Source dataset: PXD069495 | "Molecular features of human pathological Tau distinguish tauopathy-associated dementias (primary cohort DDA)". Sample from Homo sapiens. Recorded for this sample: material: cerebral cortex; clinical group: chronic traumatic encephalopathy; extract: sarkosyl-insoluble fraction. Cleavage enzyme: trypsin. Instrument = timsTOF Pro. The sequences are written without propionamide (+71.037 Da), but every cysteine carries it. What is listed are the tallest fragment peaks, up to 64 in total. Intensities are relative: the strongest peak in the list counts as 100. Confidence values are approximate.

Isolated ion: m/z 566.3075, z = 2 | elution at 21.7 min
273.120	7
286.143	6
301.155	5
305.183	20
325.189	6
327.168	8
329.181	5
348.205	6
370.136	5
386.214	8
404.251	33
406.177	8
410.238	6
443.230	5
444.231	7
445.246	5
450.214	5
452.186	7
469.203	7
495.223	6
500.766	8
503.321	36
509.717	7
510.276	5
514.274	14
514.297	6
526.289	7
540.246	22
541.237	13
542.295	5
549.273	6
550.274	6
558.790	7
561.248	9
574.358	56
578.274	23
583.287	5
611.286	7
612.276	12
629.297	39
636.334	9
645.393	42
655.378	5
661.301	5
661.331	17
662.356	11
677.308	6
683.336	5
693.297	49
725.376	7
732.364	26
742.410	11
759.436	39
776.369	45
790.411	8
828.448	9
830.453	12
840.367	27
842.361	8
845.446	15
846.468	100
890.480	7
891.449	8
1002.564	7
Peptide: EGVSNAAVVSAK (0.99)
Calculated monoisotopic mass: 1130.5932 Da | Mass error: +6.4 ppm | Intensity explained: 47% | Cleavages seen: 8 of 11 | Source protein: Ectoderm-neural cortex protein 1 (ENC1, O14682) | Protein positions: 432-443 | Species: Homo sapiens | Precursor neutral mass: 1130.600 Da | Stretches of unproven order: G2-V3, S10-K12
Fragment matches: 273.120: internal-SNA | 286.143: b3 | 305.183: y3 | 404.251: y4 | 469.203: b5-H2O | 503.321: y5 | 540.246: b6-H2O | 574.358: y6 | 611.286: b7-H2O | 629.297: b7 | 645.393: y7 | 742.410: y8-NH3 | 759.436: y8 | 828.448: y9-H2O | 846.468: y9 | 1002.564: y11